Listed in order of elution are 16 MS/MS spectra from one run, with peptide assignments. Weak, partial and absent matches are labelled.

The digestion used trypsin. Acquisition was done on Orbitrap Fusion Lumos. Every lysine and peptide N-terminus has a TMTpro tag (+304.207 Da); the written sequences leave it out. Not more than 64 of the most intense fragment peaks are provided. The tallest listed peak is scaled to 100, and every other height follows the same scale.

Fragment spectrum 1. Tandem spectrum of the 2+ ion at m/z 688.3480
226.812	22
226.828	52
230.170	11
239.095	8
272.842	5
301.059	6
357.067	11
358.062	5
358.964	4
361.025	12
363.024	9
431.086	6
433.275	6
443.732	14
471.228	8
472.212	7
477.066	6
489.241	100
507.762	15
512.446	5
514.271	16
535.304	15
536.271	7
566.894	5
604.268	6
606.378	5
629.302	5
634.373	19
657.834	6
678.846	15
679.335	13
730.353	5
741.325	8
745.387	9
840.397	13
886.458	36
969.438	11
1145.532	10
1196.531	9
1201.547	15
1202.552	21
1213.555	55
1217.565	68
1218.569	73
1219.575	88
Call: TEVHDQGER with an M+1 precursor
Est. probability: 0.99
Close rivals: none close
Explained intensity: 35% | Protein's organism: Bdellovibrio bacteriovorus
Peak assignments: 443.732 (b5^2+), 471.228 (y4-H2O), 472.212 (y4-NH3), 489.241 (y4), 507.762 (b6^2+), 535.304 (b2), 536.271 (b7^2+), 604.268 (y5), 606.378 (a3), 634.373 (b3), 678.846 (parent-H2O^2+), 679.335 (parent-NH3^2+), 741.325 (y6), 840.397 (y7), 886.458 (b5), 969.438 (y8)

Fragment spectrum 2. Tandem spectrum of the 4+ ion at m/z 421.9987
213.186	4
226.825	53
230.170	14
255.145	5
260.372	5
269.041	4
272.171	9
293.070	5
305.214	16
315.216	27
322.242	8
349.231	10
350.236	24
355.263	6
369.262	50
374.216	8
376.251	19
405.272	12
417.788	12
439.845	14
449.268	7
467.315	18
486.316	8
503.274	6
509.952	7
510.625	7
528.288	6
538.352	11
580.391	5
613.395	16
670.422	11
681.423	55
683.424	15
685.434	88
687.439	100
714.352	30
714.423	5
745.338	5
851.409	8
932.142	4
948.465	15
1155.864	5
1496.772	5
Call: KPHGQ(+0.98)QQPR
Est. probability: 0.85
Close rivals: something unlisted (prob. 0.15)
Explained intensity: 22% | Protein's organism: Bdellovibrio bacteriovorus
Peak assignments: 255.145 (y2-NH3), 272.171 (y2), 305.214 (cleaved tag), 369.262 (b1^2+), 417.788 (b2^2+), 486.316 (b3^2+), 528.288 (y4), 714.352 (y6), 851.409 (y7), 948.465 (y8)

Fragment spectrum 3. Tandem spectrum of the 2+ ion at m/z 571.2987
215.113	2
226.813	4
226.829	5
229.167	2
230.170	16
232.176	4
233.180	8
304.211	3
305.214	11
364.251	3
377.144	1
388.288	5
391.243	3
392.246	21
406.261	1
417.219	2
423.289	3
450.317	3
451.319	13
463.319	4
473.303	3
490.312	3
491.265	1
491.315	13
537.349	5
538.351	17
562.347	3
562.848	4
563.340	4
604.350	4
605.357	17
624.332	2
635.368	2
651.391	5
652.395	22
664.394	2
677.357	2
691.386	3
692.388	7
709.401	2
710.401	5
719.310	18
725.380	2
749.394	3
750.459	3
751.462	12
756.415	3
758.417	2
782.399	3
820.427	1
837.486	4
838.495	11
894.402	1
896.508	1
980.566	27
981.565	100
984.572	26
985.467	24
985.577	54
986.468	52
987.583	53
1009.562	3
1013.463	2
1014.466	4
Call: TW(+31.99)TGQGR
Est. probability: 0.40
Close rivals: something unlisted (prob. 0.60)
Peak assignments: 215.113 (y2-NH3), 305.214 (cleaved tag), 406.261 (b1), 417.219 (y4), 624.332 (b2), 719.310 (y6-NH3), 725.380 (b3), 782.399 (b4)

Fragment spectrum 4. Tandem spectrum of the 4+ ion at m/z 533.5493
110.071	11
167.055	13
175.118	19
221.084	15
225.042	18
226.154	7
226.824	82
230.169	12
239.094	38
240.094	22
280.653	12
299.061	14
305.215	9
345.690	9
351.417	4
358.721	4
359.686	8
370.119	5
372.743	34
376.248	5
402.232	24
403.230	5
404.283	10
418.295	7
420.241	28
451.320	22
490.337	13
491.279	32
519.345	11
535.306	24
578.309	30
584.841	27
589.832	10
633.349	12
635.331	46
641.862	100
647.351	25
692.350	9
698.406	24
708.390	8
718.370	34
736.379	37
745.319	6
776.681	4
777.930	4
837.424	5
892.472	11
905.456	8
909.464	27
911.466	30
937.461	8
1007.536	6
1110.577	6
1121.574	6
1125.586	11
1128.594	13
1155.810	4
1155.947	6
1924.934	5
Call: DASGTINVD(-18.01)IDHKR
Est. probability: 0.45
Close rivals: DASGTINVDID(-18.01)HKR (prob. 0.45)
Peak assignments (top candidate): 110.071 (imm H), 175.118 (y1), 305.215 (cleaved tag), 372.743 (y3^2+), 420.241 (b1), 491.279 (b2), 535.306 (y6^2+), 578.309 (b3), 584.841 (y7^2+), 633.349 (y8-NH3^2+), 635.331 (b4), 641.862 (y8^2+), 698.406 (y9^2+), 718.370 (b5-H2O), 736.379 (b5)

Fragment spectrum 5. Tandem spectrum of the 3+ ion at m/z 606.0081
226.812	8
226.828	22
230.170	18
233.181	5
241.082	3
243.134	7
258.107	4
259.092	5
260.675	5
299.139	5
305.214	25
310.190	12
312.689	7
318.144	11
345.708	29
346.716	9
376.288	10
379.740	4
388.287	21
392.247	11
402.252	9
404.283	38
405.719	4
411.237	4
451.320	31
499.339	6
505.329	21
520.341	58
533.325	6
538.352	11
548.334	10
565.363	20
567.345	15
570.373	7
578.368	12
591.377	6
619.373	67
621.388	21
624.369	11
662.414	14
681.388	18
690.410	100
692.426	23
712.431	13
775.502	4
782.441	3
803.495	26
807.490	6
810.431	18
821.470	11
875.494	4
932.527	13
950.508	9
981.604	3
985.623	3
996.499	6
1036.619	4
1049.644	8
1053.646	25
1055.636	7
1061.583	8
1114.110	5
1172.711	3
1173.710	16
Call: SARAMRGQSDK with an M+1 precursor
Est. probability: 0.55
Close rivals: something unlisted (prob. 0.45)
Peak assignments: 305.214 (cleaved tag), 310.190 (b3^2+), 345.708 (b4^2+), 392.247 (b1), 411.237 (b5^2+), 451.320 (y1), 548.334 (y2-H2O), 591.377 (a3), 619.373 (b3), 690.410 (b4), 821.470 (b5)

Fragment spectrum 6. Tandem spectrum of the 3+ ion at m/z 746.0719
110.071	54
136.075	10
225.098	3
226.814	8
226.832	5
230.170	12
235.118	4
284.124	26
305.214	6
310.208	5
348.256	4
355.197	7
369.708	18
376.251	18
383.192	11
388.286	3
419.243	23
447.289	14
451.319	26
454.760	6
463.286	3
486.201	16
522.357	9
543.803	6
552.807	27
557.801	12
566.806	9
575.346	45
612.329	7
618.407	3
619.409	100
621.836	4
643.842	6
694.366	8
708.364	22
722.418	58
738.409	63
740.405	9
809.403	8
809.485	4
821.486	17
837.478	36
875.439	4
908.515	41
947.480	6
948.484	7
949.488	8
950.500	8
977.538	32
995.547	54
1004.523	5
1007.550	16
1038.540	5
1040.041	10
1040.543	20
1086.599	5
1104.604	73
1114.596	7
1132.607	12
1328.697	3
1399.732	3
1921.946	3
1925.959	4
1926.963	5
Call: not identified

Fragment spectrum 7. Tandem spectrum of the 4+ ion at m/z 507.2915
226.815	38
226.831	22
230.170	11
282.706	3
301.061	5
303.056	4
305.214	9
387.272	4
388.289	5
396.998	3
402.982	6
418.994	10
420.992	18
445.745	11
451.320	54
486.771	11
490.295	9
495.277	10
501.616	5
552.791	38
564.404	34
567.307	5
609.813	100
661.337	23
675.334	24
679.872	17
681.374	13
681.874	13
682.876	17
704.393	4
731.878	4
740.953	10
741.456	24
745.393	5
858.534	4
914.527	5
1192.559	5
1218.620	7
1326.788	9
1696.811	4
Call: HRYEVN(+0.98)NMLLK
Est. probability: 0.95
Close rivals: none close
Explained intensity: 49%
Peak assignments: 282.706 (y2^2+), 305.214 (cleaved tag), 445.745 (b4^2+), 451.320 (y1), 495.277 (b5^2+), 552.791 (b6^2+), 564.404 (y2), 609.813 (b7^2+), 675.334 (b8^2+), 731.878 (b9^2+), 1218.620 (b7)

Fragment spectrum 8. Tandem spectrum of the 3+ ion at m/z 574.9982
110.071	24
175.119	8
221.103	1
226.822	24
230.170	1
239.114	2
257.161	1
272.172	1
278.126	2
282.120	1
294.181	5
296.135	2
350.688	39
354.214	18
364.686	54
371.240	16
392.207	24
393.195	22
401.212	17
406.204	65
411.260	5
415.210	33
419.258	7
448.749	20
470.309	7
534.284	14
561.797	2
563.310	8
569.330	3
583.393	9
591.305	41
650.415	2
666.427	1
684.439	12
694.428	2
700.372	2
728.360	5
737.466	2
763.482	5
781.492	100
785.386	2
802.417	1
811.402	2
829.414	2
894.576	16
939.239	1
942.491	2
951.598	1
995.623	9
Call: NN(+0.98)GHTLPTLVPVR
Est. probability: 0.99
Close rivals: none close
Explained intensity: 74% | Protein's organism: Bdellovibrio bacteriovorus
Peak assignments: 110.071 (imm H), 175.119 (y1), 221.103 (internal-HT-H2O), 239.114 (internal-HT), 257.161 (y2-NH3), 278.126 (internal-GHT-H2O), 296.135 (internal-GHT), 354.214 (y3-NH3), 364.686 (b4^2+), 371.240 (y3), 406.204 (b5-H2O^2+), 411.260 (internal-PTLV), 415.210 (b5^2+), 419.258 (b1), 470.309 (y4), 534.284 (b2), 561.797 (b8-H2O^2+), 563.310 (a3), 583.393 (y5), 591.305 (b3), 666.427 (y6-H2O), 684.439 (y6), 700.372 (a4), 728.360 (b4), 763.482 (y7-H2O), 781.492 (y7), 811.402 (b5-H2O), 829.414 (b5), 894.576 (y8), 942.491 (b6), 995.623 (y9)

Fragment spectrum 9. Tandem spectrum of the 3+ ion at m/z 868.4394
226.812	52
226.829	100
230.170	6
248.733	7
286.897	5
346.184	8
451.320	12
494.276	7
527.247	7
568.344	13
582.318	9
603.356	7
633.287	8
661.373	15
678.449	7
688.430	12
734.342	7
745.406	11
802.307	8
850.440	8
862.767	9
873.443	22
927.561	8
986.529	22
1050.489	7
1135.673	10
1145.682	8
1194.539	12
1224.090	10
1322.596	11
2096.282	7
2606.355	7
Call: NYYQLPVVQSGTQSTASQ(+0.98)GNR
Est. probability: 0.85
Close rivals: something unlisted (prob. 0.15)
Explained intensity: 25%
Peak assignments: 346.184 (y3), 582.318 (b2), 734.342 (y7), 862.767 (parent-NH3^3+), 873.443 (b4), 986.529 (b5), 1050.489 (y10), 1194.539 (y12), 1322.596 (y13)

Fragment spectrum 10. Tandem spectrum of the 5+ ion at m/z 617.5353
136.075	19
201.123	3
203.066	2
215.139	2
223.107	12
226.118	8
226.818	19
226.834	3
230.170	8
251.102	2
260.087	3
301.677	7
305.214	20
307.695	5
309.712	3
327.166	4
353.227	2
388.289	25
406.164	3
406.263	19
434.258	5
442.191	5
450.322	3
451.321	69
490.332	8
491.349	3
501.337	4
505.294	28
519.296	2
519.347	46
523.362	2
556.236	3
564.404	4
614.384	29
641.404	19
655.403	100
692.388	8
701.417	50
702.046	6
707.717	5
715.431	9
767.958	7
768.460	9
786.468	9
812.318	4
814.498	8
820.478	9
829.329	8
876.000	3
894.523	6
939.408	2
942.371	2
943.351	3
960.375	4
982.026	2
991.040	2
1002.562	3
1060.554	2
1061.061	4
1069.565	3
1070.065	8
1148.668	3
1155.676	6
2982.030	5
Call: TIVSDGKPQTDNDTGMISYK with an M+1 precursor
Est. probability: 0.70
Close rivals: TIVSDGKPQTDN(+0.98)DTGMISYK (prob. 0.15)
Peak assignments (top candidate): 136.075 (imm Y), 201.123 (internal-IS), 203.066 (internal-SD), 223.107 (internal-SY-CO), 226.118 (internal-PQ), 251.102 (internal-SY), 260.087 (internal-SDG), 305.214 (cleaved tag), 307.695 (y2^2+), 327.166 (internal-PQT), 406.263 (b1), 442.191 (internal-PQTD), 451.321 (y1), 490.332 (internal-GK), 491.349 (a2), 501.337 (b2-H2O), 519.347 (b2), 556.236 (internal-PQTDN), 614.384 (y2), 655.403 (b7^2+), 692.388 (internal-SDGK), 701.417 (y3), 767.958 (b9^2+), 768.460 (b9^2+ isotope), 814.498 (y4), 820.478 (b5), 876.000 (b11^2+), 982.026 (b13-NH3^2+), 1002.562 (y6), 1060.554 (b15-H2O^2+), 1061.061 (b15-NH3^2+), 1069.565 (b15^2+), 1070.065 (b15^2+ isotope)

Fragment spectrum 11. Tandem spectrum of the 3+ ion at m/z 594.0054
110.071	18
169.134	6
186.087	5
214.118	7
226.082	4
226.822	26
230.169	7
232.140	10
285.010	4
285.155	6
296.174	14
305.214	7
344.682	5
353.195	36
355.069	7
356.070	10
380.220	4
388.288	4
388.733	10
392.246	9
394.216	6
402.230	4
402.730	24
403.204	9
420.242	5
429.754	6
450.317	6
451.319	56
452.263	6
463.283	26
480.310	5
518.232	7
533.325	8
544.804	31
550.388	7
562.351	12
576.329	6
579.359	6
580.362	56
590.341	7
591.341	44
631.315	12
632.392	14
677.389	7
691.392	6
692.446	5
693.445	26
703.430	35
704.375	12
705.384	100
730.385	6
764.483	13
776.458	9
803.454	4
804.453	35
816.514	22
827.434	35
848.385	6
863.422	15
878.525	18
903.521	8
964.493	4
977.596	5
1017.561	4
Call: DLVAIHPVLN(+0.98)GNGR
Est. probability: 0.95
Close rivals: none close
Explained intensity: 22% | Protein's organism: Bdellovibrio bacteriovorus
Peak assignments: 110.071 (imm H), 232.140 (y2), 305.214 (cleaved tag), 392.246 (a1), 403.204 (y4), 420.242 (b1), 518.232 (y5), 533.325 (b2), 631.315 (y6), 632.392 (b3), 703.430 (b4), 730.385 (y7), 803.454 (b13^2+), 816.514 (b5), 827.434 (y8), 964.493 (y9)

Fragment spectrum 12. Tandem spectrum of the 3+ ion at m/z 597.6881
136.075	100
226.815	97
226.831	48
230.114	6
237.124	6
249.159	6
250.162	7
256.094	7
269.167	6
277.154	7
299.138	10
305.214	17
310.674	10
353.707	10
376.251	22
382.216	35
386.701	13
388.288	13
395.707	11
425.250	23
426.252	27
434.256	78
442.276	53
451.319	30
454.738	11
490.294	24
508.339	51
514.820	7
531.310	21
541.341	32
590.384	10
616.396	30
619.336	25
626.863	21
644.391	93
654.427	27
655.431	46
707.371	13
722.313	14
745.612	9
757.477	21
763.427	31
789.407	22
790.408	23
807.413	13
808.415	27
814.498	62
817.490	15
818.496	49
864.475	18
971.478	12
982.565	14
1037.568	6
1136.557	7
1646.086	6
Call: EPIIGLTGTN(-17.03)GK
Est. probability: 0.70
Close rivals: something unlisted (prob. 0.30)
Peak assignments: 256.094 (internal-GTN(-17.03)), 305.214 (cleaved tag), 353.707 (y4^2+), 382.216 (y5^2+), 434.256 (b1), 451.319 (y1), 508.339 (y2), 531.310 (b2), 616.396 (a3), 644.391 (b3), 757.477 (b4), 763.427 (y5), 814.498 (b5), 864.475 (y6)

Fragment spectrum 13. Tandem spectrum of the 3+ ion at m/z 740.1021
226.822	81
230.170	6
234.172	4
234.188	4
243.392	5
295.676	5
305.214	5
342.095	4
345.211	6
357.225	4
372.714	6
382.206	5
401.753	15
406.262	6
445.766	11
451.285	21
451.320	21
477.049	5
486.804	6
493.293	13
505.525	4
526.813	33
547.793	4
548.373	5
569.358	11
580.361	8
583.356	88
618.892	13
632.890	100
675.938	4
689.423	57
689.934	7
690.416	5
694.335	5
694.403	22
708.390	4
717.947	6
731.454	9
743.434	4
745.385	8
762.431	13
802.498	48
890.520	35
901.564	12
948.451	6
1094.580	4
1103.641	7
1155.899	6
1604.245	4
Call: STPVLVAN(+0.98)GALPVNEK
Est. probability: 0.90
Close rivals: none close
Explained intensity: 23% | Protein's organism: Bdellovibrio bacteriovorus
Peak assignments: 305.214 (cleaved tag), 445.766 (y5^2+), 451.320 (y1), 493.293 (b2), 580.361 (y2), 694.403 (y3), 802.498 (b5), 890.520 (y5), 901.564 (b6)

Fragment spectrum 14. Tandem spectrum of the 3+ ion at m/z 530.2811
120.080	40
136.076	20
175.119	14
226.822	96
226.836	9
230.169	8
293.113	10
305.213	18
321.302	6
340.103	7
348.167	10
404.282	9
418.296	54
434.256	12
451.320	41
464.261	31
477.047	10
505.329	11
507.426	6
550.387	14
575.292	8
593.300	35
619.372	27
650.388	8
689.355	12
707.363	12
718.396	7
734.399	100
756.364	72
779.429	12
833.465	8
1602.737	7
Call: LSNDVYEVW(+3.99)R
Est. probability: 0.90
Close rivals: none close
Explained intensity: 57% | Protein's organism: Bdellovibrio bacteriovorus
Peak assignments: 136.076 (imm Y), 175.119 (y1), 293.113 (internal-YE), 305.213 (cleaved tag), 348.167 (y2-NH3), 418.296 (b1), 464.261 (y3), 505.329 (b2), 575.292 (y4-H2O), 593.300 (y4), 619.372 (b3), 734.399 (b4), 756.364 (y5), 833.465 (b5)

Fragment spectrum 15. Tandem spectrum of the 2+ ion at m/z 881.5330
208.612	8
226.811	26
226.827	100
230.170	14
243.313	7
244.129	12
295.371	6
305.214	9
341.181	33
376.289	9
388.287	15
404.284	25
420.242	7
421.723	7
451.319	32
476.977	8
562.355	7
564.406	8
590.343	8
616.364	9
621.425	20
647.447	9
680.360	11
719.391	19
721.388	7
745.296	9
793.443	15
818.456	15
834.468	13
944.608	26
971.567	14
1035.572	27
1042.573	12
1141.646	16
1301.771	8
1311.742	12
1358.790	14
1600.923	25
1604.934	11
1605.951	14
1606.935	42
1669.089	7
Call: VGEEVE(-18.01)IVGIK
Est. probability: 0.90
Close rivals: none close
Explained intensity: 35%
Peak assignments: 305.214 (cleaved tag), 376.289 (a1), 404.284 (b1), 451.319 (y1), 562.355 (a3), 564.406 (y2), 590.343 (b3), 621.425 (y3), 719.391 (b4), 818.456 (b5), 944.608 (y6), 1042.573 (b7), 1141.646 (b8), 1301.771 (y9), 1311.742 (b10), 1358.790 (y10)

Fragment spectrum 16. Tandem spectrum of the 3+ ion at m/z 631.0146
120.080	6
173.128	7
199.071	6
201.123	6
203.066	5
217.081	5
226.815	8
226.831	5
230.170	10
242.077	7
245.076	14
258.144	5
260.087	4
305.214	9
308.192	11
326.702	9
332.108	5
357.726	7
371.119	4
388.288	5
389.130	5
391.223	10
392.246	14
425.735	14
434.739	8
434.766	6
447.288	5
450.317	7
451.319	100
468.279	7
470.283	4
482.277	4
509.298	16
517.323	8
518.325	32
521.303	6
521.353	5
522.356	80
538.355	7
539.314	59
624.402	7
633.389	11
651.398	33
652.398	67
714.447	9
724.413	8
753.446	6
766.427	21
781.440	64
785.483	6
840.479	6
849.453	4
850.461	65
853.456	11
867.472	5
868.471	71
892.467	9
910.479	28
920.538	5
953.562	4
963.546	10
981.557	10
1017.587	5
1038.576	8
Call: SFLESLGSDQ(+0.98)AK
Est. probability: 0.99
Close rivals: none close
Explained intensity: 77%
Peak assignments: 120.080 (imm F), 173.128 (internal-SL-CO), 199.071 (internal-ES-H2O), 201.123 (internal-SL), 203.066 (internal-SD), 217.081 (internal-ES), 242.077 (internal-GSD-H2O), 245.076 (internal-DQ(+0.98)), 258.144 (internal-SLG), 260.087 (internal-GSD), 305.214 (cleaved tag), 332.108 (internal-SDQ(+0.98)), 389.130 (internal-GSDQ(+0.98)), 392.246 (b1), 451.319 (y1), 521.303 (b2-H2O), 522.356 (y2), 539.314 (b2), 624.402 (a3), 633.389 (y3-H2O), 651.398 (y3), 652.398 (b3), 753.446 (a4), 766.427 (y4), 781.440 (b4), 840.479 (a5), 850.461 (b5-H2O), 853.456 (y5), 868.471 (b5), 892.467 (y6-H2O), 910.479 (y6), 953.562 (a6), 963.546 (b6-H2O), 981.557 (b6), 1038.576 (b7)